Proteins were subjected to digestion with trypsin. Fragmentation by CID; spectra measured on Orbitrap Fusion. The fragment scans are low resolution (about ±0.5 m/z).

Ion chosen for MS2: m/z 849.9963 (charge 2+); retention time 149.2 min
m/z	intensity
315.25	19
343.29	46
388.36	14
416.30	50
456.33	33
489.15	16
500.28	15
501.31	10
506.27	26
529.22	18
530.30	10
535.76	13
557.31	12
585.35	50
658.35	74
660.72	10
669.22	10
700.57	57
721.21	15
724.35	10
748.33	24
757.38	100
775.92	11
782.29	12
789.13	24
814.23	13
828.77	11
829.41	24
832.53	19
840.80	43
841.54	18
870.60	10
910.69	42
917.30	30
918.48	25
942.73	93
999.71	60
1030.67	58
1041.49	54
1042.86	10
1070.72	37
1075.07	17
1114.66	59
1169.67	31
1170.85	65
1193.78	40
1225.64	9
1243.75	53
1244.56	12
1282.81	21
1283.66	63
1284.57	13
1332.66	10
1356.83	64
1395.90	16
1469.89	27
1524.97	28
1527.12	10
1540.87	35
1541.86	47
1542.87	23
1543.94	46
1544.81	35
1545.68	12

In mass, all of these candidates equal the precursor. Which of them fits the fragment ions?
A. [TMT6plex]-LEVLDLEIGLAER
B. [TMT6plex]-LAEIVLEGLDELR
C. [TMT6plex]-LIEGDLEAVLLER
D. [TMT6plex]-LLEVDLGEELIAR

Option C: [TMT6plex]-LIEGDLEAVLLER. Matched fragment ions of the b and y series: 6 for A, 5 for B, 19 for C and 7 for D.

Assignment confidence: 99%
Annotated peaks: 757.38 b5+, 942.73 y8+, 1356.83 y12+, 999.71 b7+, 1114.66 y10+, 700.57 y6+, 1243.75 y11+, 585.35 b3+, 343.29 b1+, 840.80 precursor-H2O++, 1070.72 b8+, 456.33 b2+, 1169.67 b9+, 1524.97 b12+, 829.41 y7+, 1282.81 b10+, 315.25 a1+, 1395.90 b11+, 557.31 a3+, 1244.56 y11+ 13C, 870.60 b6+, 1225.64 y11-H2O+